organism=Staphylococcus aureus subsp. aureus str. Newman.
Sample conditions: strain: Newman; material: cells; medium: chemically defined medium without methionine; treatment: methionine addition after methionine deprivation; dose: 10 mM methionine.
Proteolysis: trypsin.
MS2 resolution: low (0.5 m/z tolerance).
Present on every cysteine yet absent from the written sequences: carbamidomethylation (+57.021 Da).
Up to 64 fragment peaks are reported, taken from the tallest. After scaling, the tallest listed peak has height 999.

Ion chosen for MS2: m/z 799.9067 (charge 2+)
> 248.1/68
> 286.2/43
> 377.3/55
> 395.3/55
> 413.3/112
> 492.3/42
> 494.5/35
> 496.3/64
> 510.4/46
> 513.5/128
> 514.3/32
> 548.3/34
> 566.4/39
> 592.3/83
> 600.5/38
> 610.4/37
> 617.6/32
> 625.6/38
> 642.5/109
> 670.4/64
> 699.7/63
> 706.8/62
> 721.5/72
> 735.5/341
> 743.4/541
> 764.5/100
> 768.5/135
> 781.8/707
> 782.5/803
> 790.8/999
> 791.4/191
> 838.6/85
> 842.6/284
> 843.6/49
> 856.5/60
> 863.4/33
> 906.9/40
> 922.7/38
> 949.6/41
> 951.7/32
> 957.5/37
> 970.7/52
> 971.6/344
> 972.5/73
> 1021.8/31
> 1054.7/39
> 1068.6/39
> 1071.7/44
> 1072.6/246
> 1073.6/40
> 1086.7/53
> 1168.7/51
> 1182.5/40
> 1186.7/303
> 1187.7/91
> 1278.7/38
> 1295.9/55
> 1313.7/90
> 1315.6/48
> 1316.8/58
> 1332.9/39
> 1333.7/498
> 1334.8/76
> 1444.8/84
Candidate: EK(+8.01)FNTEVTENLMK(+8.01) [99%]
Elemental formula: C56[13C]12H111N13[15N]4O24S
Error: -0.3 ppm
Intensity explained: 65%
From protein: Large ribosomal subunit protein uL5 (rplE, A6QJ80)
Protein positions: 6-18
Taxon: Staphylococcus aureus
Observed mass: 1597.799 Da
Order taken from the database: N10-L11
Annotated peaks:
> 248.1/68 <b2-H2O>
> 286.2/43 <y2>
> 377.3/55 <?>
> 395.3/55 <b3-H2O>
> 413.3/112 <b3>
> 492.3/42 <?>
> 494.5/35 <?>
> 496.3/64 <y4-NH3>
> 510.4/46 <b4-NH3>
> 513.5/128 <y4>
> 514.3/32 <y4 isotope>
> 548.3/34 <?>
> 566.4/39 <?>
> 592.3/83 <?>
> 600.5/38 <a5>
> 610.4/37 <b5-H2O>
> 617.6/32 <?>
> 625.6/38 <?>
> 642.5/109 <y5>
> 670.4/64 <?>
> 699.7/63 <?>
> 706.8/62 <?>
> 721.5/72 <?>
> 735.5/341 <y12++>
> 743.4/541 <y6>
> 764.5/100 <?>
> 768.5/135 <?>
> 781.8/707 <?>
> 782.5/803 <?>
> 790.8/999 <precursor-H2O++>
> 791.4/191 <?>
> 838.6/85 <b7-H2O>
> 842.6/284 <y7>
> 843.6/49 <y7 isotope>
> 856.5/60 <b7>
> 863.4/33 <?>
> 906.9/40 <?>
> 922.7/38 <?>
> 949.6/41 <?>
> 951.7/32 <?>
> 957.5/37 <b8>
> 970.7/52 <?>
> 971.6/344 <y8>
> 972.5/73 <y8 isotope>
> 1021.8/31 <?>
> 1054.7/39 <y9-H2O>
> 1068.6/39 <b9-H2O>
> 1071.7/44 <?>
> 1072.6/246 <y9>
> 1073.6/40 <y9 isotope>
> 1086.7/53 <b9>
> 1168.7/51 <y10-H2O>
> 1182.5/40 <b10-H2O>
> 1186.7/303 <y10>
> 1187.7/91 <y10 isotope>
> 1278.7/38 <?>
> 1295.9/55 <b11-H2O>
> 1313.7/90 <b11>
> 1315.6/48 <y11-H2O>
> 1316.8/58 <y11-NH3>
> 1332.9/39 <?>
> 1333.7/498 <y11>
> 1334.8/76 <y11 isotope>
> 1444.8/84 <b12>